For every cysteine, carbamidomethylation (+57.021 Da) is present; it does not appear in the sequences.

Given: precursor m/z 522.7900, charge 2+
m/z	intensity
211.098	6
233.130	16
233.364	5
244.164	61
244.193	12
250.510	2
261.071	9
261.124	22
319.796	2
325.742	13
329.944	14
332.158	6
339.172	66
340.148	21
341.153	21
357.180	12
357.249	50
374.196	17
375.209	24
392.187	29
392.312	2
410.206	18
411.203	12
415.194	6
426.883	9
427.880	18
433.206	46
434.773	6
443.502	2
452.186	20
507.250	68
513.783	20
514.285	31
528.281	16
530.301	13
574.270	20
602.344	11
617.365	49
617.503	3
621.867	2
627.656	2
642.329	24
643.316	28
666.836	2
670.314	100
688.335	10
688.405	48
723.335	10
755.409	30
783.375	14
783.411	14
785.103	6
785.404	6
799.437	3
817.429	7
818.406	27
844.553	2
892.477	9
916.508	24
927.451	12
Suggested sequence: QVEAPYIPK
Confidence: 0.98
Next best: none in contention
Precursor error: +0.3 ppm | Intensity explained: 55% | Bond coverage: 5 of 8 | Protein: Serine/threonine-protein kinase CBK1 (CBK1, P53894) | Position in protein: 682-690 | Species: Saccharomyces cerevisiae | Precursor neutral mass: 1043.565 Da | Stretches of unproven order: V2-E3, P5-Y6, P8-K9
Identified fragments: internal PY-28 = 233.130; y2 = 244.164; internal PY = 261.124; internal APY = 332.158; b3-18 = 339.172; b3-17 = 340.148; b3 = 357.180; y3 = 357.249; b4-18 = 410.206; b5-18 = 507.250; precursor-18^2+ = 513.783; precursor-17^2+ = 514.285; y5 = 617.365; b6-18 = 670.314; b6 = 688.335; y6 = 688.405; b7-18 = 783.411; y7-18 = 799.437; y8 = 916.508

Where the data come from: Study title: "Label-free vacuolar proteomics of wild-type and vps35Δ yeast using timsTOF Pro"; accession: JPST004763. The sample under study is from Saccharomyces cerevisiae. Conditions of this sample: strain: BY4741; material: isolated vacuoles; genotype: wild type; time: stationary phase. Protease used: trypsin. MS instrument: timsTOF Pro.